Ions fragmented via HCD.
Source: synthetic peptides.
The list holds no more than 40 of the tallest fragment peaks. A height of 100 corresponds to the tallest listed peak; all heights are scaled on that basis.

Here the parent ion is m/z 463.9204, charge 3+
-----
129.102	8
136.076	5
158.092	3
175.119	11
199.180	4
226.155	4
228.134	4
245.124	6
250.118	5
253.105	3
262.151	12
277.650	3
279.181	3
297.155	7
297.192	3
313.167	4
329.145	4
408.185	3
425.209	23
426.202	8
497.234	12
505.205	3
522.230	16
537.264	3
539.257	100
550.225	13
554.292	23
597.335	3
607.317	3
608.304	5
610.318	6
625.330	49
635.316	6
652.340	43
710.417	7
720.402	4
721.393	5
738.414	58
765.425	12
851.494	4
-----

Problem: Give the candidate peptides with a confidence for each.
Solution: KPAQEALINYSR, confident, 99%

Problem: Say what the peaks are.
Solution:
  136.076 imm. Y
  158.092 y1-17
  175.119 y1
  226.155 b2
  228.134 int IN
  245.124 y2-17
  262.151 y2
  277.650 b5(2+)
  279.181 b3-18
  297.155 int PAQ
  297.192 b3
  313.167 b6(2+)
  329.145 int AQE
  408.185 y3-17
  425.209 y3
  497.234 int PAQEA
  522.230 y4-17
  537.264 b5-17
  539.257 y4
  554.292 b5
  597.335 a6
  607.317 b6-18
  608.304 b6-17
  610.318 int PAQEAL
  625.330 b6
  635.316 y5-17
  652.340 y5
  710.417 a7
  720.402 b7-18
  721.393 b7-17
  738.414 b7
  765.425 y6
  851.494 b8

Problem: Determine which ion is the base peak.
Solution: m/z 539.257 represents y4, namely the last 4 residues (NYSR), charge 1+.

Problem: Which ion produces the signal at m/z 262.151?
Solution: It is y2 at m/z 262.151: the last 2 residues (SR), charge 1+.

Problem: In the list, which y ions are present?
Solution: y1, y2, y3, y4, y5 and y6.